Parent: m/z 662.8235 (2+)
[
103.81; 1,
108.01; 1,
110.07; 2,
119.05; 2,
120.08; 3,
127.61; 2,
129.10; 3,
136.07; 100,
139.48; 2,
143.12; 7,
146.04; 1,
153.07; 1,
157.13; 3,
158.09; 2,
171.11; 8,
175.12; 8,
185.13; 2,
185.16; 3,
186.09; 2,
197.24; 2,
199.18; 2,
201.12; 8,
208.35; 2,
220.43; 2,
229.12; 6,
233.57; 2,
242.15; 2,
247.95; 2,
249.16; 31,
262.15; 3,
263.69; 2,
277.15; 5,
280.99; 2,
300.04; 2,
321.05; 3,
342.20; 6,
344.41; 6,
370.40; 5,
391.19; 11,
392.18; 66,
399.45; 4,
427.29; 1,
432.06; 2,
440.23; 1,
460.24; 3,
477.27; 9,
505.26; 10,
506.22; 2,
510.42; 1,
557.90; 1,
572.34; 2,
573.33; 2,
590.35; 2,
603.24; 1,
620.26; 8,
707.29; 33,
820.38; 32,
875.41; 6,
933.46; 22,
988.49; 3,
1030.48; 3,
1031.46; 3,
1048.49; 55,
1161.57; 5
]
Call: YLDLISNDESR
Confidence: 99%
Modified residues: none | Chemical formula: C56H89N15O22 | Monoisotopic mass: 1323.6307 Da | Mass error: +1.3 ppm | Bond coverage: 10 of 10 | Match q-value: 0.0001 | Source protein: Lysine--tRNA ligase (lysS, Q8XD57) | Location: 171-181 | Measured neutral mass: 1323.632 Da | Residues the ladder does not order: none
Labelled peaks: 175.12 (y1), 262.15 (y2), 391.19 (y3), 506.22 (y4), 620.26 (y5), 707.29 (y6), 820.38 (y7), 933.46 (y8), 1048.49 (y9), 1161.57 (y10), 277.15 (b2), 392.18 (b3), 505.26 (b4), 158.09 (y1-NH3), 603.24 (y5-NH3), 1030.48 (y9-H2O), 1031.46 (y9-NH3), 249.16 (a2), 477.27 (a4), 201.12 (IS internal), 229.12 (LD internal), 342.20 (LDL internal), 136.07 (imm Y)

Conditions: Experimental condition: material: cell-free expression reaction (PURE system); time: 16 h at 37 °C; extract: tryptic digest. Digestion: trypsin. Note that the instrument was Q Exactive.